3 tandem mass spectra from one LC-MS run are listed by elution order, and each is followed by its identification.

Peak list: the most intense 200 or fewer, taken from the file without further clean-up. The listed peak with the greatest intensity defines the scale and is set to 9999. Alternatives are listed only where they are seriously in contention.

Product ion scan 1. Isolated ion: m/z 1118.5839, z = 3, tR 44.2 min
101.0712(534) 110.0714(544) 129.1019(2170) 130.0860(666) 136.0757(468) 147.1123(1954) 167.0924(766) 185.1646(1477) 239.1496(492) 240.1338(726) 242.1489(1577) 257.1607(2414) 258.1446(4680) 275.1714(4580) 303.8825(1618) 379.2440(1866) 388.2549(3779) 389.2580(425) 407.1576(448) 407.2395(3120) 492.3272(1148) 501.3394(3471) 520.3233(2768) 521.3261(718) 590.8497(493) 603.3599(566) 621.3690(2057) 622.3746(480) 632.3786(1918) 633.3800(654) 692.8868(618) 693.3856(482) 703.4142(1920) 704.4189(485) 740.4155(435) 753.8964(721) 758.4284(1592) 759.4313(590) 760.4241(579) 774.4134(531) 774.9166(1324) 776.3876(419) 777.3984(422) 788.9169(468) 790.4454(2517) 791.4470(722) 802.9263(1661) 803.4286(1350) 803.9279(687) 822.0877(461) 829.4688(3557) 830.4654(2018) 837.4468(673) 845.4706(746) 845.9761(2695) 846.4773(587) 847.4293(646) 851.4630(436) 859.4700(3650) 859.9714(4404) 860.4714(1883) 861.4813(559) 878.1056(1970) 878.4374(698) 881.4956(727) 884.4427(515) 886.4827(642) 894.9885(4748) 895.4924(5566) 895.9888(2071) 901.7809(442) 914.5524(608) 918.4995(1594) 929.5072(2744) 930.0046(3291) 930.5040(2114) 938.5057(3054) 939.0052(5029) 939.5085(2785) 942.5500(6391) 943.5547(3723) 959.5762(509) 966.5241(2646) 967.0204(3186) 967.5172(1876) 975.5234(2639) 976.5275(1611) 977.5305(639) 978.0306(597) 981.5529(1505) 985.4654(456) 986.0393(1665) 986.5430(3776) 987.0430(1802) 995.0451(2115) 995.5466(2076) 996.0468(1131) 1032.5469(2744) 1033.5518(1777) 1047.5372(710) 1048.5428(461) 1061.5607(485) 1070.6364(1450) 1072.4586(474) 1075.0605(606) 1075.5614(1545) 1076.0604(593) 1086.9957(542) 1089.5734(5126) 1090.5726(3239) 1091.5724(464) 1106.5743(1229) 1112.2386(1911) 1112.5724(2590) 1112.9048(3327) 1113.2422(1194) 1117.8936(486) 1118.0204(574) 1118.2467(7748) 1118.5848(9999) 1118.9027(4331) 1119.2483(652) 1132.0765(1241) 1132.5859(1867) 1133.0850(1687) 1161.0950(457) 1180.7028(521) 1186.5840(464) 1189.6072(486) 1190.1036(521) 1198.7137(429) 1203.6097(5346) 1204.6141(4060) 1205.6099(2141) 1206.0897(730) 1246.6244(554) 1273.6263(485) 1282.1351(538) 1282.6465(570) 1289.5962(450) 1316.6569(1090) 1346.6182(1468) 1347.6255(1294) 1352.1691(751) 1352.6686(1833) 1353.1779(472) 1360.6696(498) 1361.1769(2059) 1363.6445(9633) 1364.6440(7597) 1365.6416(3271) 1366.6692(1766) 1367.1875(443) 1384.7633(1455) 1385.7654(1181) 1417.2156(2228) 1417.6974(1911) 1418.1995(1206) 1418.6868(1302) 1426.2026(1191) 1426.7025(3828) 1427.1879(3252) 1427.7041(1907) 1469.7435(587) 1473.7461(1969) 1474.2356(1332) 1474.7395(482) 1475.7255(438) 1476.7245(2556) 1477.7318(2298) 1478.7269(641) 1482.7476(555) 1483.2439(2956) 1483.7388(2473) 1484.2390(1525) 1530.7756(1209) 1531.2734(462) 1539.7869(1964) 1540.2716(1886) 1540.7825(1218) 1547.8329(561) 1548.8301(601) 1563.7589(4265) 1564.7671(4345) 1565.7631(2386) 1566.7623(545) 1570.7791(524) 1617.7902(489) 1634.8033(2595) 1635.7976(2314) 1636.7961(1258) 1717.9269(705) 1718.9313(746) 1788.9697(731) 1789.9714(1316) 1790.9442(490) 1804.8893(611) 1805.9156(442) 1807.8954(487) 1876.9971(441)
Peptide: IVGHLTHALKQGEYGLASIC(+57.02)NGGGGASAMLIQK with an M+2 precursor
Reliability: 99%
Could also be: none close
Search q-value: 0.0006 | Source protein: Acetyl-CoA acetyltransferase, mitochondrial (ACAT1, P24752) | Residues: 394-426
Matched peaks: y1 (147.11), y2 (275.17), y3 (388.25), y4 (501.34), y5 (632.38), y6 (703.41), y7 (790.45), y9 (918.50), y10 (975.52), y11 (1032.55), y12 (1089.57), y13 (1203.61), y14 (1363.64), y15 (1476.72), y16 (1563.76), y17 (1634.80), y19 (1804.89), b4 (407.24), b5 (520.32), b6 (621.37), b7 (758.43), b8 (829.47), b9 (942.55), b10 (1070.64), b11 (1198.71), b13 (1384.76), b13++ (692.89), b14 (1547.83), b14++ (774.41), b15++ (802.93), b16 (1717.93), b16++ (859.47), b17 (1788.97), b17++ (894.99), b18++ (938.51), b19++ (995.05), b20++ (1075.06), b21++ (1132.08), b28++ (1360.67), b29++ (1426.20), b30++ (1482.75), y1-H2O (129.10), y1-NH3 (130.09), y2-H2O (257.16), y2-NH3 (258.14), y13-NH3 (1186.58), y14-NH3 (1346.62), b6-H2O (603.36), b7-H2O (740.42), b11-H2O (1180.70), b11-H2O++ (590.85), b17-NH3++ (886.48), b18-H2O++ (929.51), b19-H2O++ (986.04), b19-NH3++ (986.54), b27-NH3++ (1316.66), b28-NH3++ (1352.17), b29-NH3++ (1417.70), b30-H2O++ (1473.75), b31-NH3++ (1530.78), a2 (185.16), a4 (379.24), a5 (492.33), a9 (914.55), p-NH3+++ (1112.24), int. IQ (242.15), int. GEYG (407.16), Imm-Q (101.07), Imm-H (110.07), Imm-Y (136.08), y3 13C (389.26), b5 13C (521.33), b6 13C (622.37), y5 13C (633.38), b13++ 13C (693.39), y6 13C (704.42), b7 13C (759.43), b14++ 13C (774.92), y7 13C (791.45), b15++ 13C (803.43), b15++ 13C2 (803.93), b8 13C (830.47), b16++ 13C (859.97), b16++ 13C2 (860.47), b17++ 13C (895.49), b17++ 13C2 (895.99), b18-H2O++ 13C (930.00), b18-H2O++ 13C2 (930.50), b18++ 13C (939.01), b18++ 13C2 (939.51), b9 13C (943.55), y10 13C (976.53), y10 13C2 (977.53), b19-NH3++ 13C (987.04), b19++ 13C (995.55), b19++ 13C2 (996.05), y11 13C (1033.55), b20++ 13C (1075.56), b20++ 13C2 (1076.06), y12 13C (1090.57), y12 13C2 (1091.57), p-NH3+++ 13C (1112.57), p-NH3+++ 13C2 (1112.90), p-NH3+++ 13C3 (1113.24), b21++ 13C (1132.59), b21++ 13C2 (1133.09), y13 13C (1204.61), y13 13C2 (1205.61), y14-NH3 13C (1347.63), b28-NH3++ 13C (1352.67), b28-NH3++ 13C2 (1353.18), b28++ 13C (1361.18), y14 13C (1364.64), y14 13C2 (1365.64), b13 13C (1385.77), b29-NH3++ 13C (1418.20), b29++ 13C (1426.70), b30-H2O++ 13C (1474.24), b30-H2O++ 13C2 (1474.74), y15 13C (1477.73), y15 13C2 (1478.73), b30++ 13C (1483.24), b30++ 13C2 (1483.74), b30++ 13C3 (1484.24), b31-NH3++ 13C (1531.27), b14 13C (1548.83), y16 13C (1564.77), y16 13C2 (1565.76), y16 13C3 (1566.76), y17 13C (1635.80), y17 13C2 (1636.80), b16 13C (1718.93), b17 13C (1789.97)

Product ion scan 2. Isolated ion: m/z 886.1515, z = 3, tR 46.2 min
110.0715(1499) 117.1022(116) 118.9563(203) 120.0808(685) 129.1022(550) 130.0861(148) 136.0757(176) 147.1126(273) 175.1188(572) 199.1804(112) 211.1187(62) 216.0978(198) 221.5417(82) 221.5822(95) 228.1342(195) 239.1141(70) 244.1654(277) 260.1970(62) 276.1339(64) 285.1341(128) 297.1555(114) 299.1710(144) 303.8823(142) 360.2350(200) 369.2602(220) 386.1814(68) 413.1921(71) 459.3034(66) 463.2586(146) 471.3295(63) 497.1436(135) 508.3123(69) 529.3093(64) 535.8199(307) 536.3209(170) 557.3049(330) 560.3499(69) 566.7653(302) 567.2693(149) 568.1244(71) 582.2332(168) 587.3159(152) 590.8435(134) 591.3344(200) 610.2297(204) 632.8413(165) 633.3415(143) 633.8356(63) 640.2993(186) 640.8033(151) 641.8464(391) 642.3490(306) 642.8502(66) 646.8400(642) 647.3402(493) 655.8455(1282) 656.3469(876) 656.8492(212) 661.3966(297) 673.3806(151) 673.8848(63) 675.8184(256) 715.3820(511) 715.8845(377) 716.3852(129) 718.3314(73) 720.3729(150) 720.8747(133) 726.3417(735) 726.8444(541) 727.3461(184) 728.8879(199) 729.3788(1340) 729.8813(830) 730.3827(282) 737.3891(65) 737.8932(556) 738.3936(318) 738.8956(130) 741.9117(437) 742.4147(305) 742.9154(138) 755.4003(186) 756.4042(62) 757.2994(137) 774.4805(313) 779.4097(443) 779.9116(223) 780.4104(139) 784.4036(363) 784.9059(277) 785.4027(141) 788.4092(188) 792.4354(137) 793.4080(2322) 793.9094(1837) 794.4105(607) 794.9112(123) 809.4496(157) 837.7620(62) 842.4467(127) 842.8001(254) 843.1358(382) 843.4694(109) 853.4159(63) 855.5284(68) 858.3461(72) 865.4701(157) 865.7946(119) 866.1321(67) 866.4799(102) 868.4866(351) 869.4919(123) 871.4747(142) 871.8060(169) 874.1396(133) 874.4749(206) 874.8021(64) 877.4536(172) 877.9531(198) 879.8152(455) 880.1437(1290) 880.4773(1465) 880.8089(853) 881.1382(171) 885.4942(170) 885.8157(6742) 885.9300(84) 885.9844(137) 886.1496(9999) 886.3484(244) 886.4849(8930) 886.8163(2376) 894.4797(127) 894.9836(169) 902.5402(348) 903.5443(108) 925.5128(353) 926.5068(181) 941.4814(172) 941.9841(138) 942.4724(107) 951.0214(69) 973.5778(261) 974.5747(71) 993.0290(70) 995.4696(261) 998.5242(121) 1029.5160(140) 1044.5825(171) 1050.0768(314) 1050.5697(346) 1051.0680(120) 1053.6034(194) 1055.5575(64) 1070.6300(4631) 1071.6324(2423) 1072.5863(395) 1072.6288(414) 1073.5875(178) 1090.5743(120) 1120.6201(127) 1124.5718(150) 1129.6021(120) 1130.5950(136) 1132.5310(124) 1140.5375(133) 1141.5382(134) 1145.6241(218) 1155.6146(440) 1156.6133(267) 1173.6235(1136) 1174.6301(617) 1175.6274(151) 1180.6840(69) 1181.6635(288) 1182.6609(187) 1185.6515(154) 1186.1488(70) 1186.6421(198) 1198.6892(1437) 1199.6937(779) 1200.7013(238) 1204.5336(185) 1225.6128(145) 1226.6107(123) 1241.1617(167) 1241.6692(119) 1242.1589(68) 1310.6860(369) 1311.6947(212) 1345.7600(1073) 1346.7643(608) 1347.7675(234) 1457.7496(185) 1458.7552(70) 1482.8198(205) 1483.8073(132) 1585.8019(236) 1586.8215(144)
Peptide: ERASLPTLGFTHFQPAQLTTVGKR with an M+1 precursor
Reliability: 98%
Could also be: none close
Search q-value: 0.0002 | Source protein: Adenylosuccinate lyase (ADSL, P30566) | Residues: 148-171
Matched peaks: y1 (175.12), y3 (360.24), y4 (459.30), y5 (560.35), y6 (661.40), y7 (774.48), y8 (902.54), y9 (973.58), y10 (1070.63), y10++ (535.82), y11 (1198.69), y12 (1345.76), y12++ (673.38), y13 (1482.82), y13++ (741.91), y14++ (792.44), y16++ (894.48), y17++ (951.02), y19++ (1050.08), y22++ (1185.65), y23+++ (842.80), b5 (557.30), b7 (755.40), b8 (868.49), b9 (925.51), b9++ (463.26), b10 (1072.59), b11 (1173.62), b11++ (587.32), b12 (1310.69), b12++ (655.85), b13 (1457.75), b13++ (729.38), b14 (1585.80), b14++ (793.41), b16++ (877.45), b17++ (941.48), b23++ (1241.16), y10-NH3 (1053.60), y11-H2O (1180.68), y11-NH3 (1181.66), y11-H2O++ (590.84), y11-NH3++ (591.33), y18-NH3++ (993.03), b7-H2O (737.39), b10-NH3 (1055.56), b11-H2O (1155.61), b12-H2O++ (646.84), b13-H2O++ (720.37), b14-H2O++ (784.40), a5 (529.31), a10 (1044.58), a11 (1145.62), p-H2O+++ (879.82), p-NH3+++ (880.14), p+++ (885.82), int. TH-CO (211.12), int. TH (239.11), int. FQ (276.13), int. HF (285.13), int. QPA (297.16), int. FTH (386.18), int. HFQ (413.19), Imm-H (110.07), Imm-F (120.08), y10++ 13C (536.32), b12-H2O++ 13C (647.34), b12++ 13C (656.35), b12++ 13C2 (656.85), y12++ 13C (673.88), b13-H2O++ 13C (720.87), b13++ 13C (729.88), b13++ 13C2 (730.38), b7-H2O 13C (738.39), y13++ 13C (742.41), y13++ 13C2 (742.92), b7 13C (756.40), b14-H2O++ 13C (784.91), b14-H2O++ 13C2 (785.40), b14++ 13C (793.91), b14++ 13C2 (794.41), b14++ 13C3 (794.91), y23+++ 13C (843.14), y23+++ 13C2 (843.47), b8 13C (869.49), b16++ 13C (877.95), p-NH3+++ 13C (880.48), p-NH3+++ 13C2 (880.81), p-NH3+++ 13C3 (881.14), p+++ 13C (886.15), p+++ 13C2 (886.48), p+++ 13C3 (886.82), y16++ 13C (894.98), y8 13C (903.54), b17++ 13C (941.98), y9 13C (974.57), y19++ 13C (1050.57), y19++ 13C2 (1051.07), y10 13C (1071.63), y10 13C2 (1072.63), b10 13C (1073.59), b11-H2O 13C (1156.61), b11 13C (1174.63), b11 13C2 (1175.63), y11-NH3 13C (1182.66), y22++ 13C (1186.15), y11 13C (1199.69), y11 13C2 (1200.70), b23++ 13C (1241.67), b12 13C (1311.69), y12 13C (1346.76), y12 13C2 (1347.77), b13 13C (1458.76)

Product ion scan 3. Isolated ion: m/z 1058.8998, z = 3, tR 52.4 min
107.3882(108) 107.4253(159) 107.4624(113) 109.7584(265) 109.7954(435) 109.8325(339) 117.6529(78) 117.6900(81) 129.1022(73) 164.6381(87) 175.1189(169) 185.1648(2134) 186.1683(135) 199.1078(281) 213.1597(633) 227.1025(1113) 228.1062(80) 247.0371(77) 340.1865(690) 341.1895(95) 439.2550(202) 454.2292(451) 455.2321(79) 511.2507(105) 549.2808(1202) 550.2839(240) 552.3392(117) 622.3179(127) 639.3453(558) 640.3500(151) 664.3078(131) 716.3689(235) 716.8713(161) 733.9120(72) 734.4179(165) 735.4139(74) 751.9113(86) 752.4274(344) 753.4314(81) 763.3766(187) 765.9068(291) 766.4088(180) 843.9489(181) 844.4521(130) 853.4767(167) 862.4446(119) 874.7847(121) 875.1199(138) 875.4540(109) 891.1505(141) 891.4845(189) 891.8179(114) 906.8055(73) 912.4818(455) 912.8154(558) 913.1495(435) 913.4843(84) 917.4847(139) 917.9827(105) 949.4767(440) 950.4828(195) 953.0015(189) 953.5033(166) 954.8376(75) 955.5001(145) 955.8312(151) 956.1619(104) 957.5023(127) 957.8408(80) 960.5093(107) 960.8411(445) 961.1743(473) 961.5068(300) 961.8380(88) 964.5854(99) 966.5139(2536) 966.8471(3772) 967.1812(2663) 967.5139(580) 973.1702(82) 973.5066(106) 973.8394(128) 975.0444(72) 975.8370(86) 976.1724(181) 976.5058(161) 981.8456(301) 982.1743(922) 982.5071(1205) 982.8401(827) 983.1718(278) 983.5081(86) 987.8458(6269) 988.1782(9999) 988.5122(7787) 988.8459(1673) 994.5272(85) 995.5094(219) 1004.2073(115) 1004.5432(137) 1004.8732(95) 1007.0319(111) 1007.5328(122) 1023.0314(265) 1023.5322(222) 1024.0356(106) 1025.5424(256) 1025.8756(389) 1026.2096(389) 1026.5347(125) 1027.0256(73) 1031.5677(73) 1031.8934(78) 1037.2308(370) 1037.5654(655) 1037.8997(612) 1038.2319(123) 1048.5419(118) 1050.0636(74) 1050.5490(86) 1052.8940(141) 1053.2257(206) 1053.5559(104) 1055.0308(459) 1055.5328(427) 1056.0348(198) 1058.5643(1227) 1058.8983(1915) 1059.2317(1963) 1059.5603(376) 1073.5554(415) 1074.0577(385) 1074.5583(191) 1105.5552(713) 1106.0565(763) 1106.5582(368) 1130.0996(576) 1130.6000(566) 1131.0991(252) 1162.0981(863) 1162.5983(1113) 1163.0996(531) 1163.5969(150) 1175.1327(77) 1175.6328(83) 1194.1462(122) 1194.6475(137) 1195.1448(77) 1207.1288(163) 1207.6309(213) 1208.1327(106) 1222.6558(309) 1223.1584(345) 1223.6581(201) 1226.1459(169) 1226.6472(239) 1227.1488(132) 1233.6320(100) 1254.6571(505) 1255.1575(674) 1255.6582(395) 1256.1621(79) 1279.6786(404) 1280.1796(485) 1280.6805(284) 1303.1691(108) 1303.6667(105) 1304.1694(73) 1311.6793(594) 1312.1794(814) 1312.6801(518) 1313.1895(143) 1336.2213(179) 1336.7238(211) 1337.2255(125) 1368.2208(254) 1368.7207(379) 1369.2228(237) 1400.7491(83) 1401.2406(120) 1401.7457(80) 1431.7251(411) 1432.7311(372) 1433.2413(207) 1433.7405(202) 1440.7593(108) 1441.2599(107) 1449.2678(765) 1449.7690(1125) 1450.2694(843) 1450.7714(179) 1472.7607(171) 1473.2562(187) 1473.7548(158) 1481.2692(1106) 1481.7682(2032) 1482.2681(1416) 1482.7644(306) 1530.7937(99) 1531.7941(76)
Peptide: VIPELNGKLTGM(+15.99)AFRVPTANVSVVDLTC(+57.02)R with an M+1 precursor
Reliability: 99%
Could also be: none close
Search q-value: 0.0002 | Source protein: Glyceraldehyde-3-phosphate dehydrogenase (GAPDH, P04406) | Residues: 220-248
Matched peaks: y1 (175.12), y4 (549.28), y5 (664.31), y6 (763.38), y7 (862.44), y8 (949.48), y9 (1048.54), y11 (1233.63), y13 (1431.73), y13++ (716.37), y14 (1530.79), y14++ (765.91), y15++ (843.95), y16++ (917.48), y17++ (953.00), y19++ (1055.03), y20++ (1105.56), y21++ (1162.10), y22++ (1226.15), y23++ (1254.66), y24++ (1311.68), y25++ (1368.22), y26+++ (955.50), y27++ (1481.27), y27+++ (987.85), y28+++ (1025.54), b2 (213.16), b4 (439.26), b5 (552.34), b9 (964.59), y19-CH4SO++ (1023.03), y20-CH4SO++ (1073.56), y21-CH4SO++ (1130.10), y22-CH4SO++ (1194.15), y23-CH4SO++ (1222.66), y24-CH4SO++ (1279.68), y24-NH3++ (1303.17), y25-CH4SO++ (1336.22), y27-CH4SO++ (1449.27), y27-NH3++ (1472.76), a2 (185.16), p-CH4SO+++ (1037.23), p-NH3+++ (1052.89), p+++ (1058.56), int. IPE (340.19), int. PELN (454.23), int. PELNG (511.25), int. PELNGK (639.35), a2 13C (186.17), int. IPE 13C (341.19), int. PELN 13C (455.23), y4 13C (550.28), int. PELNGK 13C (640.35), y13++ 13C (716.87), y14++ 13C (766.41), y15++ 13C (844.45), y16++ 13C (917.98), y8 13C (950.48), y17++ 13C (953.50), y26+++ 13C (955.83), y26+++ 13C2 (956.16), y27+++ 13C (988.18), y27+++ 13C2 (988.51), y27+++ 13C3 (988.85), y19-CH4SO++ 13C (1023.53), y19-CH4SO++ 13C2 (1024.04), y28+++ 13C (1025.88), y28+++ 13C2 (1026.21), p-CH4SO+++ 13C (1037.57), p-CH4SO+++ 13C2 (1037.90), p-CH4SO+++ 13C3 (1038.23), p-NH3+++ 13C (1053.23), p-NH3+++ 13C2 (1053.56), y19++ 13C (1055.53), y19++ 13C2 (1056.03), p+++ 13C (1058.90), p+++ 13C2 (1059.23), p+++ 13C3 (1059.56), y20-CH4SO++ 13C (1074.06), y20-CH4SO++ 13C2 (1074.56), y20++ 13C (1106.06), y20++ 13C2 (1106.56), y21-CH4SO++ 13C (1130.60), y21-CH4SO++ 13C2 (1131.10), y21++ 13C (1162.60), y21++ 13C2 (1163.10), y21++ 13C3 (1163.60), y22-CH4SO++ 13C (1194.65), y22-CH4SO++ 13C2 (1195.14), y23-CH4SO++ 13C (1223.16), y23-CH4SO++ 13C2 (1223.66), y22++ 13C (1226.65), y22++ 13C2 (1227.15), y23++ 13C (1255.16), y23++ 13C2 (1255.66), y23++ 13C3 (1256.16), y24-CH4SO++ 13C (1280.18), y24-CH4SO++ 13C2 (1280.68), y24-NH3++ 13C (1303.67), y24-NH3++ 13C2 (1304.17), y24++ 13C (1312.18), y24++ 13C2 (1312.68), y24++ 13C3 (1313.19), y25-CH4SO++ 13C (1336.72), y25-CH4SO++ 13C2 (1337.23), y25++ 13C (1368.72), y25++ 13C2 (1369.22), y13 13C (1432.73), y13 13C2 (1433.74), y27-CH4SO++ 13C (1449.77), y27-CH4SO++ 13C2 (1450.27), y27-CH4SO++ 13C3 (1450.77), y27-NH3++ 13C (1473.26), y27-NH3++ 13C2 (1473.75), y27++ 13C (1481.77), y27++ 13C2 (1482.27), y27++ 13C3 (1482.76), y14 13C (1531.79)

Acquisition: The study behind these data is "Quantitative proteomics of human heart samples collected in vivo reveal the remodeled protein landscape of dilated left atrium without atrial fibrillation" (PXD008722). This one is from Homo sapiens. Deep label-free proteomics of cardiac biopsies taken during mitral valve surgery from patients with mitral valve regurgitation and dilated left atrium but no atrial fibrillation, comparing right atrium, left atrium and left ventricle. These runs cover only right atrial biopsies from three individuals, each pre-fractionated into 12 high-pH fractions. The sample: material: right atrium biopsy; clinical group: mitral valve regurgitation; fraction: 6. Enzymatic digestion was performed using trypsin. Spectra were acquired by HCD fragmentation; the instrument was Q Exactive.